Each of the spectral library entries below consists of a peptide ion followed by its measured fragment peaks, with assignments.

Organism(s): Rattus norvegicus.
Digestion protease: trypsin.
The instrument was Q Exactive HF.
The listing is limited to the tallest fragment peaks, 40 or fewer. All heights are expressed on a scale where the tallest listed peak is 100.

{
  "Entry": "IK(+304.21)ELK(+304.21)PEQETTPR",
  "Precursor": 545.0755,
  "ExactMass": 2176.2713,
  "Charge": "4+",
  "moz": [110.07, 194.65, 199.11, 227.10, 230.17, 255.15, 272.17, 305.21, 323.23, 388.29, 461.30, 474.27, 518.40, 562.35, 574.39, 590.35, 603.31, 605.39, 657.43, 675.44, 714.34, 731.37, 788.52, 805.55, 860.41, 903.45, 913.44, 957.46, 1065.70, 1107.74, 1135.73, 1192.83, 1220.82, 1234.65, 1389.77, 1632.90, 2065.20, 2404.42, 2410.44, 2567.57],
  "ab": [13, 15, 21, 19, 14, 12, 13, 83, 26, 87, 81, 23, 11, 21, 10, 19, 24, 18, 10, 83, 14, 71, 9, 14, 47, 10, 11, 92, 26, 44, 10, 27, 100, 23, 48, 12, 10, 10, 12, 15],
  "assignment": ["", "", "internal TP", "internal PE", "", "y_2-NH3", "y_2", "tag ion", "", "", "", "y_4", "a_2", "internal K(+304.21)E", "", "", "y_5", "", "b_3-H2O", "b_3", "y_6-NH3", "y_6", "b_4", "", "y_7", "", "", "y_8", "", "internal K(+304.21)ELK(+304.21)", "", "a_5", "b_5", "", "y_9", "", "", "", "", ""]
}
Confidence: 99%